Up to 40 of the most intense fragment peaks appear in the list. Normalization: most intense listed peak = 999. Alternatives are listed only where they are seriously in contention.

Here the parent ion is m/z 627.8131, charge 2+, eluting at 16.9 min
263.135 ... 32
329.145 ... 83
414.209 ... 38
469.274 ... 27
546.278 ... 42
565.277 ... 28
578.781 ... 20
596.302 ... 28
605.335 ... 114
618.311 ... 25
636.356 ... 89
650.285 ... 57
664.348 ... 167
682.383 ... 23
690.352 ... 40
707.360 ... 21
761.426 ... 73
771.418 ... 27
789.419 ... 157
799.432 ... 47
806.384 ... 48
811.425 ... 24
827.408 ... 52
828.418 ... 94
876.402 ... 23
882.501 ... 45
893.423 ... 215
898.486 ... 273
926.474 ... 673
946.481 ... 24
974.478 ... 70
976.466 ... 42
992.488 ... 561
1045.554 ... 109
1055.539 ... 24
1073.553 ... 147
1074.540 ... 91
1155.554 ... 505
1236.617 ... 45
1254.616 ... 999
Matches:
1) VYVSRPSHFY - 99%
Modifications: none
Elemental formula: C60H83N15O15
Theoretical neutral mass: 1253.6193 Da
Precursor error: -6.1 ppm
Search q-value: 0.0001
Precursor neutral mass: 1253.612 Da
Fragment assignments: 329.145 y2, 650.285 y5, 806.384 y6, 893.423 y7, 992.488 y8, 1155.554 y9, 263.135 b2, 605.335 b5, 789.419 b7, 926.474 b8, 1073.553 b9, 876.402 y7-NH3, 974.478 y8-H2O, 771.418 b7-H2O, 1055.539 b9-H2O, 761.426 a7, 898.486 a8, 1045.554 a9, 1254.616 precursor, 1074.540 b9 iso1

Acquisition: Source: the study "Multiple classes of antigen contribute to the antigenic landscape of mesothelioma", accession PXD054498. The biological source of the sample is Homo sapiens. Sample conditions: material: pleural effusion cells; clinical group: epithelioid malignant pleural mesothelioma; extract: HLA class I peptides (W6/32 immunoprecipitation). Enzyme: none (no digestion step). Acquisition instrument: Bruker Daltonics timsTOF series.